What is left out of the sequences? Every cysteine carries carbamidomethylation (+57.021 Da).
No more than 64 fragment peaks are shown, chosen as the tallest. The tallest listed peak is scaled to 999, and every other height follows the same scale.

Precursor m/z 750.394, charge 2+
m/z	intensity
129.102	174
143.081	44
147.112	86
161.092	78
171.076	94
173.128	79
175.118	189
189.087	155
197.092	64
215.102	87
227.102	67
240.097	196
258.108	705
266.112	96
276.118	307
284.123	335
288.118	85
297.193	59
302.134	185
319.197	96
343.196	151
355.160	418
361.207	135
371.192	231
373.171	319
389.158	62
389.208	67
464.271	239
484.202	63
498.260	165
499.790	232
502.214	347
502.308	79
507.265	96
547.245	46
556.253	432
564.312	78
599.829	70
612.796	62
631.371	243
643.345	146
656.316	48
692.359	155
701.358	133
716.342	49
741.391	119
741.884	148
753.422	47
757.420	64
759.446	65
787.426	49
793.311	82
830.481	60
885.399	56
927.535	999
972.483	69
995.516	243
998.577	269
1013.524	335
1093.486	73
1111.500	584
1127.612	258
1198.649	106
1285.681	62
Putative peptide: (+42.01)-ATSAEAPAKEAQKR, almost certain
Mods: acetylation on the N-terminus
Molecular formula: C62H106N20O23
Theoretical neutral mass: 1498.7740 Da
Share of listed intensity explained: 49%
Protein's organism: Mus musculus
Observed mass: 1498.773 Da
Order not fixed by the main ion series: A1-T2, K9-E10, A11-K13
Annotated peaks:
161.092  internal-TS-CO
171.076  internal-TS-H2O
175.118  y1
189.087  internal-TS
197.092  b2-H2O
215.102  b2
284.123  b3-H2O
288.118  internal-SAE
297.193  internal-PAK
302.134  b3
355.160  b4-H2O
373.171  b4
464.271  y8++
484.202  b5-H2O
499.790  y9++
502.214  b5
502.308  y4
564.312  y10++
599.829  y11++
643.345  y12++
741.391  p-H2O++
741.884  p-NH3++
759.446  y6
830.481  y7
927.535  y8
998.577  y9
1127.612  y10
1198.649  y11
1285.681  y12

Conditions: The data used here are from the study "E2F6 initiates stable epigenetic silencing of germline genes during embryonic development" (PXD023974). Origin (species): Mus musculus. Sample conditions: strain: E14TG2a embryonic stem cells; material: nuclear extract; genotype: 3xHA-E2F6 expressing; treatment: anti-HA immunoprecipitation. The measurements were made on Q Exactive Plus.